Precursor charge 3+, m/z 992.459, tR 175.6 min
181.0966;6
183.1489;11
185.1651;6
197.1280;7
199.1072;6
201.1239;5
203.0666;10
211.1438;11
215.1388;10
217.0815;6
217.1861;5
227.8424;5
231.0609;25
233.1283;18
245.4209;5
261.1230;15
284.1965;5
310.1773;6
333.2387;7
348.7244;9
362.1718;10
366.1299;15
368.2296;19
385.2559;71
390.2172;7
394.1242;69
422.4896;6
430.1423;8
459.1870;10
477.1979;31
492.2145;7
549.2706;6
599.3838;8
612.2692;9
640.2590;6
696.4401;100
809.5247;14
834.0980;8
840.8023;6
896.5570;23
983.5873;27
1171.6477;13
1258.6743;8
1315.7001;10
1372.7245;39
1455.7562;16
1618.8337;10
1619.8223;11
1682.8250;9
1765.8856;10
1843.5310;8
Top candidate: DDYIPYTDYFYM[Oxidation]GGSGMSSLPTIPLR
Posterior probability: 99%
Modifications: oxidation on M12; Calculated mass: 2974.3405 Da; Explained intensity: 84%; Bonds covered: 13 of 25; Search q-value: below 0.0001; Precursor neutral mass: 2974.355 Da; Stretches of unproven order: I4-F10, Y11-M12, G16-M17, T22-I23, P24-R26
Annotation: internal-PT-H2O at 181.10 | internal-IP-CO at 183.15 | internal-TI-H2O at 197.13 | internal-PT at 199.11 | internal-SL at 201.12 | a2 at 203.07 | internal-IP at 211.14 | internal-TI at 215.14 | internal-TD at 217.08 | b2 at 231.06 | internal-PY-CO at 233.13 | internal-PY at 261.12 | y6 2+ at 348.72 | internal-PYT at 362.17 | a3 at 366.13 | y3-NH3 at 368.23 | y3 at 385.26 | b3 at 394.12 | internal-PYTD at 477.20 | y5 at 599.38 | internal-PYTDY at 640.26 | y6 at 696.44 | y7 at 809.52 | y8 at 896.56 | y9 at 983.59 | y11 at 1171.65 | y12 at 1258.67 | y13 at 1315.70 | y14 at 1372.72 | y15-CH4SO at 1455.76 | y16-CH4SO at 1618.83 | y16 at 1682.83 | y17-CH4SO at 1765.89

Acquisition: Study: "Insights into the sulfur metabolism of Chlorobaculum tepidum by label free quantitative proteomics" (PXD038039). Source species: Chlorobaculum tepidum TLS. Enzymatic digestion was performed using trypsin. Fragment ions were generated by HCD.